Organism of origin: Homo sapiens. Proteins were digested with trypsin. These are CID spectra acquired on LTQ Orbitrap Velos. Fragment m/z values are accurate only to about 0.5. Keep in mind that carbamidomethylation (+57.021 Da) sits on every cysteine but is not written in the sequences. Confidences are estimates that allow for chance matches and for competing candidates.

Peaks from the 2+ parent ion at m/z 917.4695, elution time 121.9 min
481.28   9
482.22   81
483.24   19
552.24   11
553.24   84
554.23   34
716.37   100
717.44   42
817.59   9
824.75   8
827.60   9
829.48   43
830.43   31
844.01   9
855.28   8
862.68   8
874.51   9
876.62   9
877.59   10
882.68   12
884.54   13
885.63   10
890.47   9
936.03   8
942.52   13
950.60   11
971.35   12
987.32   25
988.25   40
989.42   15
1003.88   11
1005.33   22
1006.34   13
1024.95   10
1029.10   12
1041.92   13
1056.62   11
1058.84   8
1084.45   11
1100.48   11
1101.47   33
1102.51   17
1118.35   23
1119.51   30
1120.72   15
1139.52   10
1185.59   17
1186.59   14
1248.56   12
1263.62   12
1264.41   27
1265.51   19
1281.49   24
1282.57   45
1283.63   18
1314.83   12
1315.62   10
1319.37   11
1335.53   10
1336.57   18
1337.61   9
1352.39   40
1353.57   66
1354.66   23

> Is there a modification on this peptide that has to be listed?
Yes; a heavy SILAC label on R15.

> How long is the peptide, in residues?
15 residues in total.

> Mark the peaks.
716.37 = y6; 553.24 = y5; 482.22 = y4; 829.48 = y7; 717.44 = y6 iso1; 554.23 = y5 iso1; 1101.47 = b9-NH3; 987.32 = b8-H2O; 1281.49 = b10; 1005.33 = b8; 483.24 = y4 iso1; 1185.59 = y10; 1102.51 = b9-NH3 iso1; 1186.59 = y10 iso1; 942.52 = y8; 1006.34 = b8 iso1; 1056.62 = y9; 1100.48 = b9-H2O; 1335.53 = b11-NH3

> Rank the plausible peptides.
ENYLEENLLYAPSLR(+10.01)
Confidence: confident